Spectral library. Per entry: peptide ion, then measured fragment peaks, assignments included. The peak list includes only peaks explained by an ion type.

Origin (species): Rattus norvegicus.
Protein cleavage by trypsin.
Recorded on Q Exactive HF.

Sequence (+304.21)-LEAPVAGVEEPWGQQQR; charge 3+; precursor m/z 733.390
-----
m/z:159.092, int:45, ion:Imm-W
m/z:175.119, int:17, ion:y1
m/z:305.214, int:26, ion:tag ion
m/z:418.298, int:18, ion:b1
m/z:547.341, int:19, ion:b2
m/z:616.316, int:25, ion:y5
m/z:618.378, int:88, ion:b3
m/z:715.432, int:29, ion:b4
m/z:802.395, int:17, ion:y6
m/z:814.500, int:38, ion:b5
m/z:885.536, int:25, ion:b6
m/z:899.448, int:100, ion:y7
m/z:942.558, int:41, ion:b7
m/z:1028.490, int:17, ion:y8
m/z:1157.534, int:27, ion:y9
m/z:1313.624, int:10, ion:y11
-----
How sure: 0.99

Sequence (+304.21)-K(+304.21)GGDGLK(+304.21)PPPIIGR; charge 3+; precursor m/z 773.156
-----
m/z:175.119, int:10, ion:y1
m/z:232.140, int:6, ion:y2
m/z:305.214, int:8, ion:tag ion
m/z:345.224, int:4, ion:y3
m/z:555.360, int:6, ion:y5
m/z:603.414, int:4, ion:internal GLK(+304.21)
m/z:635.387, int:3, ion:y6-NH3
m/z:732.440, int:11, ion:y7-NH3
m/z:737.516, int:10, ion:b1
m/z:749.466, int:100, ion:y7
m/z:966.585, int:10, ion:b4
m/z:1023.605, int:4, ion:b5
m/z:1108.698, int:4, ion:a6
m/z:1136.692, int:9, ion:b6
m/z:1181.769, int:13, ion:y8
m/z:1351.874, int:68, ion:y10
m/z:1540.997, int:10, ion:a7
m/z:1568.992, int:50, ion:b7
m/z:1580.944, int:14, ion:y13
m/z:2086.316, int:3, ion:b12
-----
How sure: 0.99

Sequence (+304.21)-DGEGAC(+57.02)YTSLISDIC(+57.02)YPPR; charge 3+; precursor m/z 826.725
-----
m/z:136.076, int:96, ion:Imm-Y
m/z:175.119, int:21, ion:y1
m/z:201.123, int:6, ion:internal SL
m/z:272.173, int:8, ion:y2
m/z:305.215, int:15, ion:tag ion
m/z:352.198, int:19, ion:y3-NH3
m/z:369.225, int:44, ion:y3
m/z:420.242, int:8, ion:b1
m/z:532.288, int:12, ion:y4
m/z:606.306, int:17, ion:b3
m/z:663.327, int:37, ion:b4
m/z:692.318, int:22, ion:y5
m/z:706.369, int:12, ion:a5
m/z:734.364, int:96, ion:b5
m/z:805.402, int:54, ion:y6
m/z:866.398, int:11, ion:a6
m/z:894.394, int:99, ion:b6
m/z:920.430, int:10, ion:y7
m/z:1007.461, int:100, ion:y8
m/z:1057.457, int:18, ion:b7
m/z:1140.495, int:10, ion:b8-H2O
m/z:1158.504, int:20, ion:b8
m/z:1227.528, int:43, ion:b9-H2O
-----
How sure: 0.99

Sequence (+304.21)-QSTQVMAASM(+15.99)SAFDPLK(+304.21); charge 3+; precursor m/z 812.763
-----
m/z:120.081, int:42, ion:Imm-F
m/z:305.214, int:43, ion:tag ion
m/z:433.274, int:13, ion:b1
m/z:451.320, int:100, ion:y1
m/z:564.404, int:13, ion:y2
m/z:661.457, int:70, ion:y3
m/z:749.411, int:47, ion:b4
m/z:776.485, int:19, ion:y4
m/z:848.480, int:74, ion:b5
m/z:923.553, int:10, ion:y5
m/z:979.521, int:29, ion:b6
m/z:1050.558, int:27, ion:b7
m/z:1121.596, int:23, ion:b8
-----
How sure: 0.99